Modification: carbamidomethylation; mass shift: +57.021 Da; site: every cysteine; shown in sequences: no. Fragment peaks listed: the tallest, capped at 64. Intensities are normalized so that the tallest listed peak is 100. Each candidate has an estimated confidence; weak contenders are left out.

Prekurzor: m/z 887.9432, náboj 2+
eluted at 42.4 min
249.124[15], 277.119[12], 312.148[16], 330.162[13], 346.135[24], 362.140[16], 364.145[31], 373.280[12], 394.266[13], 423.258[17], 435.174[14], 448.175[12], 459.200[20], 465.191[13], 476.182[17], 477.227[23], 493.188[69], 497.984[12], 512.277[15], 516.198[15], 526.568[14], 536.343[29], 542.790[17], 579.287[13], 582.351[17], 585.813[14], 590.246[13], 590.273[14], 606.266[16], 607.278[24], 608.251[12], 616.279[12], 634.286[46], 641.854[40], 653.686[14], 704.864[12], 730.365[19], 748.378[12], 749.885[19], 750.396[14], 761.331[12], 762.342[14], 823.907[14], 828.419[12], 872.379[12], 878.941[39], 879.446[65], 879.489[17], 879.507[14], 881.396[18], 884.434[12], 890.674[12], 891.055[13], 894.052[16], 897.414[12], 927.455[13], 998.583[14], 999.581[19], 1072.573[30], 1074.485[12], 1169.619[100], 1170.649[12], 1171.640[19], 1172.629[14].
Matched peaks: a2 249.12, b2 277.12, int SEI 330.16, b3-H2O 346.14, b3 364.15, y3 423.26, a4 465.19, int FSEI 477.23, b4 493.19, y4 536.34, b5 606.27, int PGHQVD 634.29, y11++ 641.85, y13++ 749.89, parent-H2O++ 878.94, parent-NH3++ 879.45, b8 897.41, y9 1072.57, y10 1169.62
Interpretation: EFSEIPGHQVDILYK
Chance of being right: 0.99
PTMs: none
Chemical formula: C82H123N19O25
Calculated mass: 1773.8938 Da
Error: -12.3 ppm
Share of listed intensity explained: 49%

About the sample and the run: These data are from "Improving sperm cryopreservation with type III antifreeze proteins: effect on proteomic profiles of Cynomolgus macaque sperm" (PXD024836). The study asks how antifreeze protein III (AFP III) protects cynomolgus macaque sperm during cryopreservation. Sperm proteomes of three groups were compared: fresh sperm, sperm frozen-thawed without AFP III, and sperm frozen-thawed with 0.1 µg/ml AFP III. Recorded for this sample: organism: Macaca fascicularis; material: sperm. Protease: trypsin. The experiment used timsTOF Pro as its mass spectrometer.